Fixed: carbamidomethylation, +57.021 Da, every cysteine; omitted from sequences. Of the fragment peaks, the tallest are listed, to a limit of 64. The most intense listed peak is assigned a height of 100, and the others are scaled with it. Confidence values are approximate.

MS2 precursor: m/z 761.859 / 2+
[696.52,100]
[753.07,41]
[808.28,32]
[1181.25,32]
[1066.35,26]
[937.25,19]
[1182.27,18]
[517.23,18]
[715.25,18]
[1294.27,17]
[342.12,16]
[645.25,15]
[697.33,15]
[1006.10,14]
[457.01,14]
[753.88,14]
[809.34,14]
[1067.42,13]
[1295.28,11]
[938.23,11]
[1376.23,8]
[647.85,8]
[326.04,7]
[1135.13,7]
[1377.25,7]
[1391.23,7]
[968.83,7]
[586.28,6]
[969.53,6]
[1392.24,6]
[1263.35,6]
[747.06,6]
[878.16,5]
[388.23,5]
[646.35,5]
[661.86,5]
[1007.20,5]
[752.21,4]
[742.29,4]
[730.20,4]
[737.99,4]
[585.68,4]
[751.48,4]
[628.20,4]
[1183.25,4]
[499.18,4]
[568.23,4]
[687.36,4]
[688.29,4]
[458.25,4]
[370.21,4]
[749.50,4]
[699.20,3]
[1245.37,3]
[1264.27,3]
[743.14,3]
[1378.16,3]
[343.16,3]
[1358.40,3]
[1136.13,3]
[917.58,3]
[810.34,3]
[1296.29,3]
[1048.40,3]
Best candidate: MPLDEEYQEQLK
Probability: 0.99
Other possibilities: nothing close
Formula: C66H103N15O24S | Explained intensity: 77% | Cleavages seen: 11 of 11 | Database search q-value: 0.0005 | Protein: Probable cytosol aminopeptidase (pepA, B2UAK8) | Location: 425-436 | Observed mass: 1521.703 Da
Annotation:
[696.52,100] y11++
[753.07,41] p-H2O++
[808.28,32] y6
[1181.25,32] y9
[1066.35,26] y8
[937.25,19] y7
[1182.27,18] y9 M+1
[517.23,18] y4
[715.25,18] b6
[1294.27,17] y10
[342.12,16] b3
[645.25,15] y5
[697.33,15] unassigned
[1006.10,14] b8
[457.01,14] b4
[753.88,14] unassigned
[809.34,14] y6 M+1
[1067.42,13] y8 M+1
[1295.28,11] y10 M+1
[938.23,11] y7 M+1
[1376.23,8] b11
[647.85,8] y10++
[326.04,7] unassigned
[1135.13,7] b9
[1377.25,7] b11 M+1
[1391.23,7] unassigned
[968.83,7] unassigned
[586.28,6] unassigned
[969.53,6] unassigned
[1392.24,6] unassigned
[1263.35,6] b10
[747.06,6] unassigned
[878.16,5] b7
[388.23,5] y3
[646.35,5] y5 M+1
[661.86,5] unassigned
[1007.20,5] b8 M+1
[752.21,4] unassigned
[742.29,4] unassigned
[730.20,4] unassigned
[737.99,4] unassigned
[585.68,4] unassigned
[751.48,4] unassigned
[628.20,4] y5-NH3
[1183.25,4] unassigned
[499.18,4] y4-H2O
[568.23,4] unassigned
[687.36,4] unassigned
[688.29,4] unassigned
[458.25,4] unassigned
[370.21,4] unassigned
[749.50,4] unassigned
[699.20,3] unassigned
[1245.37,3] b10-H2O
[1264.27,3] b10 M+1
[743.14,3] unassigned
[1378.16,3] unassigned
[343.16,3] unassigned
[1358.40,3] b11-H2O
[1136.13,3] b9 M+1
[917.58,3] unassigned
[810.34,3] unassigned
[1296.29,3] unassigned
[1048.40,3] y8-H2O

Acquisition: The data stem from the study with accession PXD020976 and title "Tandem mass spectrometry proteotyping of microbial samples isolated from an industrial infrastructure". Digested with trypsin. The mass spectrometer was LTQ Orbitrap. MS2 resolution: low (0.5 m/z tolerance).